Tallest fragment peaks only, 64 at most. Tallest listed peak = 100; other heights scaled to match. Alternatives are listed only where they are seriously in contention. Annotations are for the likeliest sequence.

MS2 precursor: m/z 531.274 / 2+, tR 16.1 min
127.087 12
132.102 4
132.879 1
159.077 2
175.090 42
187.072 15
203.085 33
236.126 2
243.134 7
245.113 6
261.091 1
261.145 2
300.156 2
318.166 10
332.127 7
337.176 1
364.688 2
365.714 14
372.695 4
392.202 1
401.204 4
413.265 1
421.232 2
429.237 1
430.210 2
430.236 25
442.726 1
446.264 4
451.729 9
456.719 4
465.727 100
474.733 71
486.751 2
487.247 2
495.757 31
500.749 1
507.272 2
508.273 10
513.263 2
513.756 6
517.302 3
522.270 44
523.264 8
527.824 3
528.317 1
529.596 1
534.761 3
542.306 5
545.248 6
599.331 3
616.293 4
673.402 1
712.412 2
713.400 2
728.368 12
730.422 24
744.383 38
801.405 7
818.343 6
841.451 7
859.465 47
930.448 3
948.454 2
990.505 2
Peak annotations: {"y1": 132.102, "y2": 261.145, "y3": 318.166, "y4": 446.264, "y5": 517.302, "y6": 673.402, "y7": 730.422, "y7++": 365.714, "y8": 859.465, "y8++": 430.236, "y9": 990.505, "y9++": 495.757, "b2": 203.085, "b3": 332.127, "b5": 545.248, "b6": 616.293, "b7": 744.383, "b7++": 372.695, "b8": 801.405, "b8++": 401.204, "b9": 930.448, "b9++": 465.727, "y2-H2O": 243.134, "y3-H2O": 300.156, "y4-NH3": 429.237, "y7-H2O": 712.412, "y7-NH3": 713.400, "y8-H2O": 841.451, "y8-H2O++": 421.232, "y9-H2O++": 486.751, "y9-NH3++": 487.247, "b8-H2O++": 392.202, "b9-H2O++": 456.719, "a2": 175.090, "prec-H2O++": 522.270, "internal-EG-CO": 159.077, "internal-EG": 187.072, "internal-ME": 261.091, "internal-GRAK": 413.265}
Peptide: AMEGRAKGEL
Estimated confidence: 99%
PTMs: none
Chemical formula: C43H76N14O15S
Cleavages seen: 9 of 9
Neutral mass: 1060.533 Da
Order taken from the database: none

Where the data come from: Experimental condition: run type: standard. The fragmentation method was HCD. Source: synthetic peptides.